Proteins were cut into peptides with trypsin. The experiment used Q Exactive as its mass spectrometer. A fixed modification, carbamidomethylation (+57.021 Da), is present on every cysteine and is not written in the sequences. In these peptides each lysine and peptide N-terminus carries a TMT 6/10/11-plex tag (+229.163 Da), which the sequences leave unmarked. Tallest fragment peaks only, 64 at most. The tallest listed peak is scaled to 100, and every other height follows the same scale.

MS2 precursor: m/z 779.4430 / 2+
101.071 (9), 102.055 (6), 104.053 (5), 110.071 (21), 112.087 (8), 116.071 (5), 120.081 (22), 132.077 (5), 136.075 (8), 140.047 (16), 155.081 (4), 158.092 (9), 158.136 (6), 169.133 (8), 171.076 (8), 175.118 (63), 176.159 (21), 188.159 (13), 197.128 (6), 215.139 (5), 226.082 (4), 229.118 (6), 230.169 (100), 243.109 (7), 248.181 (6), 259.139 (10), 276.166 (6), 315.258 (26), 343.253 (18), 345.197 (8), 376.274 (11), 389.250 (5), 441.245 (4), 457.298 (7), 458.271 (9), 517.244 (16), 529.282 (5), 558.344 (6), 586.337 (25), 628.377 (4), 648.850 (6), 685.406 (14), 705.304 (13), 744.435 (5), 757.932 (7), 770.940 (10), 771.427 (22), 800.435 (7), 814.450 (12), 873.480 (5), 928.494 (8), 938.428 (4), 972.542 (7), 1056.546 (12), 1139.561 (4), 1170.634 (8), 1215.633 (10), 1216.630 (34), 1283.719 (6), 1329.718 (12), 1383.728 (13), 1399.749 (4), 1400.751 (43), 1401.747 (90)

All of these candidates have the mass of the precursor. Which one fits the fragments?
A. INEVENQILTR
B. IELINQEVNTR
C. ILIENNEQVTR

Pick A, INEVENQILTR.

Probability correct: 99%
What each peak is: {"imm. Q": 101.071, "imm. E": 102.055, "imm. R-NH3": 112.087, "y1-NH3": 158.092, "y1": 175.118, "tag ion": 230.169, "y2-NH3": 259.139, "y2": 276.166, "a1": 315.258, "b1": 343.253, "y3": 389.250, "b2": 457.298, "a3": 558.344, "b3": 586.337, "b4": 685.406, "y6": 744.435, "p-NH3^2+": 770.940, "b5": 814.450, "y7": 873.480, "b6": 928.494, "y8": 972.542, "b7": 1056.546, "y10": 1215.633}